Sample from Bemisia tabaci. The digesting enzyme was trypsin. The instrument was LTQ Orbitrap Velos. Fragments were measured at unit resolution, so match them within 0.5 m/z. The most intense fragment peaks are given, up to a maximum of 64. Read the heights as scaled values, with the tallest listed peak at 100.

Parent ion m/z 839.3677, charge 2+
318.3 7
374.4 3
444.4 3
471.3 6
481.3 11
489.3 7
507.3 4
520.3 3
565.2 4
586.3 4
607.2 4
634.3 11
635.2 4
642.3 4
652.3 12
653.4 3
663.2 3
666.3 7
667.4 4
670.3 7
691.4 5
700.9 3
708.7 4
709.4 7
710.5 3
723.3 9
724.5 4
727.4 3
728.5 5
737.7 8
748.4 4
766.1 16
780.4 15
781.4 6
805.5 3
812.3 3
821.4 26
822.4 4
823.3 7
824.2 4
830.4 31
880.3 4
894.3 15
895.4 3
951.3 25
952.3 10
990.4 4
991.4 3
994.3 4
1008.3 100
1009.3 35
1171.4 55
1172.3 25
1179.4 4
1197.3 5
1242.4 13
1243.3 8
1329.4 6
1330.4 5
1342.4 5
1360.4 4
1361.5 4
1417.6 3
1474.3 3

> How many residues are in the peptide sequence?
The peptide is 20 residues long.

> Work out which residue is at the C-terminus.
That is lysine (K).

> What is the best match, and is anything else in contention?
- FGGSSAYGGGGGGGQYGGGK (high)

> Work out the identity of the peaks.
1008.3: y13; 1171.4: y14; 1009.3: y13+i; 830.4: prec-H2O^2; 1172.3: y14+i; 951.3: y12; 766.1: y19^2 or b9-H2O; 780.4: y9; 894.3: y11; 1242.4: y15; 652.3: b7-H2O; 481.3: y5; 952.3: y12+i; 723.3: y8; 737.7: y18^2; 1243.3: y15+i; 670.3: b7; 823.3: b10-H2O; 318.3: y4; 666.3: y7; 489.3: b6-H2O; 1329.4: y16; 781.4: y9+i; 1197.3: b15; 1330.4: y16+i; 1342.4: b16-H2O; 507.3: b6; 990.4: y13-H2O; 642.3: a7; 994.3: b13-H2O; 586.3: y14^2; 667.4: y7+i; 1179.4: b15-H2O; 824.2: b10-H2O+i; 1361.5: b16+i; 724.5: y8+i; 880.3: b11-H2O; 1360.4: b16; 727.4: b8; 1417.6: b17; 653.4: b7-H2O+i; 895.4: y11+i

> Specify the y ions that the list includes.
y4, y5, y7, y8, y9, y11, y12, y13, y14, y15, y16 and y18.

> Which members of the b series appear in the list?
b6, b7, b8, b15, b16 and b17.

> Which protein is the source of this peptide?
Pro-resilin (BEMITA_LOCUS8667, A0A9P0AE97), residues 88 to 107.

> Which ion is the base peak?
You are looking at y13 at m/z 1008.3, which corresponds to the last 13 residues (GGGGGGGQYGGGK), charge 1+.